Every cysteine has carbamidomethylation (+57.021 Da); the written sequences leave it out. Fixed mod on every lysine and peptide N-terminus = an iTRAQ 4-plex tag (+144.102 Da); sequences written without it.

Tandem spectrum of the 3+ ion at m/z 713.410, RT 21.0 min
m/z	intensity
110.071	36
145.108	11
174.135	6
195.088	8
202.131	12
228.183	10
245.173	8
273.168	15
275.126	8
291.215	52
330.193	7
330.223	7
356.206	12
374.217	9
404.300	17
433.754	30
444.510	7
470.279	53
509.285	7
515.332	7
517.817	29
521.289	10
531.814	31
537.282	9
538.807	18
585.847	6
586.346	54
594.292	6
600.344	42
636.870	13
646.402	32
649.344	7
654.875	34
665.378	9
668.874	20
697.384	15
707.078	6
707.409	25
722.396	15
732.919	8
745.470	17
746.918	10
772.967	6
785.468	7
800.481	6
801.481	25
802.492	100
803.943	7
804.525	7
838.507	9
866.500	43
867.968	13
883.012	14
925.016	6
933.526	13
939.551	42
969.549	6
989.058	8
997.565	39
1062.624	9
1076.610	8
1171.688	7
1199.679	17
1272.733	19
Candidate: GATYGKPVHHGVNQLK 99%
Formula: C88[13C]9H156N27[15N]3O24 | Theoretical neutral mass: 2137.2122 Da | Bond coverage: 14 of 15 | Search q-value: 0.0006 | Protein match: Large ribosomal subunit protein eL15 (RPL15, P61313) | Position in protein: 78-93 | Neutral mass: 2137.208 Da | Residues the ladder does not order: P7-V8
Fragment matches: immonium H = 110.071, tag ion = 145.108, a1 = 174.135, int(HG) = 195.088, b1 = 202.131, a2 = 245.173, b2 = 273.168, int(HH) = 275.126, y1 = 291.215, b3-H2O = 356.206, b3 = 374.217, y2 = 404.300, b6²⁺ = 433.754, y7²⁺ = 470.279, a4 = 509.285, y3-NH3 = 515.332, b8²⁺ = 531.814, b4 = 537.282, y8²⁺ = 538.807, b9²⁺ = 600.344, y10²⁺ = 636.870, y4 = 646.402, b10²⁺ = 668.874, b11²⁺ = 697.384, prec-H2O³⁺ = 707.409, y5 = 745.470, b12²⁺ = 746.918, y11²⁺ = 772.967, y6-NH3 = 785.468, y12²⁺ = 801.481, y6 = 802.492, b13²⁺ = 803.943, a6 = 838.507, b6 = 866.500, b14²⁺ = 867.968, y13²⁺ = 883.012, y14-NH3²⁺ = 925.016, y7 = 939.551, b8 = 1062.624, y8 = 1076.610, a9 = 1171.688, b9 = 1199.679, y10 = 1272.733

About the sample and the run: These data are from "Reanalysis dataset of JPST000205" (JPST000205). In terms of species, the sample is from Homo sapiens. Quantitative proteomics comparing a metastatic clone of the colorectal cancer cell line HCT116 with its non-metastatic parent clone. Samples were iTRAQ 4-plex labelled (metastatic: 116/117. Conditions of this sample: strain: HCT116; material: cells; health: colorectal cancer; itraq mix: metastatic clone (116, 117) vs non-metastatic parent clone (114, 115). The digesting enzyme was trypsin. The instrument in this experiment was LTQ Orbitrap Velos.